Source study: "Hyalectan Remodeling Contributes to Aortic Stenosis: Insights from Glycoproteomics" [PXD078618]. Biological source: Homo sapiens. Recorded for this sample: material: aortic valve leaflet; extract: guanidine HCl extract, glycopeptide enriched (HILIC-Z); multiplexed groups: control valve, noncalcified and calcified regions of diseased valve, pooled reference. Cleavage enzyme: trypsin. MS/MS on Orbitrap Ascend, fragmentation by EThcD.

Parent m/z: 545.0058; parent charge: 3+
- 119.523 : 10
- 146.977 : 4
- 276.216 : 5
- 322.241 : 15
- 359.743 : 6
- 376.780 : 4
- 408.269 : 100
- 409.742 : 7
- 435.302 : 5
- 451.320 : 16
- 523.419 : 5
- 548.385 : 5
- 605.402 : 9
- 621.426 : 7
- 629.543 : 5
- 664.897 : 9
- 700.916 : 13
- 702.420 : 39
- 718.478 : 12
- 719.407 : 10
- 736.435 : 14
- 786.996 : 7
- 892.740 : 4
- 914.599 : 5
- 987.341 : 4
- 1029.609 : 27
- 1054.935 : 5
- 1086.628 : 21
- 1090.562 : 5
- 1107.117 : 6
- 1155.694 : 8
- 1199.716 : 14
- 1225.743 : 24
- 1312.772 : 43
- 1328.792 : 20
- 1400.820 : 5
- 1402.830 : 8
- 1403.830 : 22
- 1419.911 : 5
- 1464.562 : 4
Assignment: [TMTpro]-SVPMVPPGIK[TMTpro], secure
Molecular formula: C63[13C]14H131N13[15N]4O18S; Theoretical neutral mass: 1631.9930 Da; Mass error: +1.6 ppm; Cleavages seen: 7 of 9; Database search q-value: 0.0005; Observed mass: 1631.996 Da; Stretches of unproven order: V2-M4
Fragment assignments: 359.743 -> y4²⁺, 408.269 -> y5²⁺, 435.302 -> z1, 451.320 -> y1, 548.385 -> z2, 621.426 -> y3, 718.478 -> y4, 719.407 -> b4, 736.435 -> c4, 914.599 -> y6, 1029.609 -> c7, 1086.628 -> c8, 1199.716 -> c9, 1225.743 -> z9